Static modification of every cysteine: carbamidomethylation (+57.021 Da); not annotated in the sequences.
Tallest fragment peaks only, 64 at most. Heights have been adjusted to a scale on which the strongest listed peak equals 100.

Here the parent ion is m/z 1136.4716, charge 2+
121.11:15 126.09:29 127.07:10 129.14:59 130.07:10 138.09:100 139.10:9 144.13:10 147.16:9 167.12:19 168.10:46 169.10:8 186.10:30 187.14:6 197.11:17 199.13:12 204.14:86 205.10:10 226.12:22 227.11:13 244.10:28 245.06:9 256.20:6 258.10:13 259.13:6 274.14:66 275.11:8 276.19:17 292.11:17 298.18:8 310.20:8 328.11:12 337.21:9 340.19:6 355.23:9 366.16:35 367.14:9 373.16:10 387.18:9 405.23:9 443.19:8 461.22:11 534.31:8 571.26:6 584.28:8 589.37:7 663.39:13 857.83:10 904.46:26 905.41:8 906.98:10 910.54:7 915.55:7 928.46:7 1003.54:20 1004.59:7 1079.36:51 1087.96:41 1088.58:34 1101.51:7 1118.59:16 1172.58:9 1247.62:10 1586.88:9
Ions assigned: y1-H2O (129.14), y1 (147.16), b2-H2O (199.13), y2-H2O (258.10), y2 (276.19), b3-NH3 (328.11), y3-H2O (387.18), y3 (405.23), b4-NH3 (443.19), y4 (534.31), b5-NH3 (571.26), y5 (663.39), y8-H3PO4 (904.46), y8-H3PO4 M+1 (905.41), y15(2+) (906.98), b8-NH3 (910.54), y16-H3PO4(2+) (915.55), y7-NH3 (928.46), y9-H3PO4 (1003.54), y9-H3PO4 M+1 (1004.59), prec-H3PO4(2+) (1087.96), y9 (1101.51), y10-H3PO4 (1118.59), y11-H3PO4 (1247.62)
Best candidate: ESKDKPEIEDVGS[+79.9663]DEEEEK - almost certain
Mods: phosphorylation on S13; Molecular formula: C89H143N22O45P; Calculated mass: 2270.9315 Da; Precursor error: -1.3 ppm; Explained intensity: 30%; Precursor neutral mass: 2270.929 Da

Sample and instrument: The biological material was derived from Homo sapiens. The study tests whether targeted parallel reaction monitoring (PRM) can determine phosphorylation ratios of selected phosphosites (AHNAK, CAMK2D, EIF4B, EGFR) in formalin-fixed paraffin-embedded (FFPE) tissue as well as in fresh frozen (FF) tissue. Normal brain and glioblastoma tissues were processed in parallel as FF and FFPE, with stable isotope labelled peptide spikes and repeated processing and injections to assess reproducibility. Recorded for this sample: material: fresh frozen brain tissue; clinical group: normal brain. The instrument in this experiment was Orbitrap Fusion Lumos. Expect fragment mass errors of up to 0.5 m/z.